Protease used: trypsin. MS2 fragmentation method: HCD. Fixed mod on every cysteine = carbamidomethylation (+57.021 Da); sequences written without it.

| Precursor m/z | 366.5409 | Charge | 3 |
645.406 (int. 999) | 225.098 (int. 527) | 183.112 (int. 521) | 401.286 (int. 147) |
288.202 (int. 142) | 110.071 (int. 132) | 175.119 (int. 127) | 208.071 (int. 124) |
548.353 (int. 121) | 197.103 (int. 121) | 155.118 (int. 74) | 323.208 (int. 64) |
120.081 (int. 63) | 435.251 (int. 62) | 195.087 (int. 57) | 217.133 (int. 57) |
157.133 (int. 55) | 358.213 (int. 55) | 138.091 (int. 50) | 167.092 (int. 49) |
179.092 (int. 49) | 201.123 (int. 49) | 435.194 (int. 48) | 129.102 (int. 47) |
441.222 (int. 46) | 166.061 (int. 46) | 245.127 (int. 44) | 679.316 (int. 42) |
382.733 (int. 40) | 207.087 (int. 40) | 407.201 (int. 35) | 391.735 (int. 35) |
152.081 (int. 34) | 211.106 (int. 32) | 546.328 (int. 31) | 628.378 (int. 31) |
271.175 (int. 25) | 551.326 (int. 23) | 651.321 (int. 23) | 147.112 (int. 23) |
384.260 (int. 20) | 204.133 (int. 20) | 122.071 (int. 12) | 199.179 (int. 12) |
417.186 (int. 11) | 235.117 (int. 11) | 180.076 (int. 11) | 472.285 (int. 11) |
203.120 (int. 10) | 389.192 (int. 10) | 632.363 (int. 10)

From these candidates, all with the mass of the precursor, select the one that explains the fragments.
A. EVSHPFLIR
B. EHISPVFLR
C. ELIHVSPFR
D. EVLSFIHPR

Result: A, EVSHPFLIR.

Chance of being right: 0.99
Fragment matches: 175.119 = y1, 288.202 = y2, 401.286 = y3, 548.353 = y4, 645.406 = y5, 323.208 = y5(2+), 391.735 = y6(2+), 435.251 = y7(2+), 271.175 = y2-NH3, 384.260 = y3-NH3, 628.378 = y5-NH3, 211.106 = b2-H2O, 435.194 = b4-H2O, 679.316 = b6-H2O, 201.123 = a2, 197.103 = internal SH-CO, 207.087 = internal SH-H2O, 217.133 = internal PF-CO, 225.098 = internal SH, 235.117 = internal HP, 245.127 = internal PF, 358.213 = internal PFL, 110.071 = Imm-H, 120.081 = Imm-F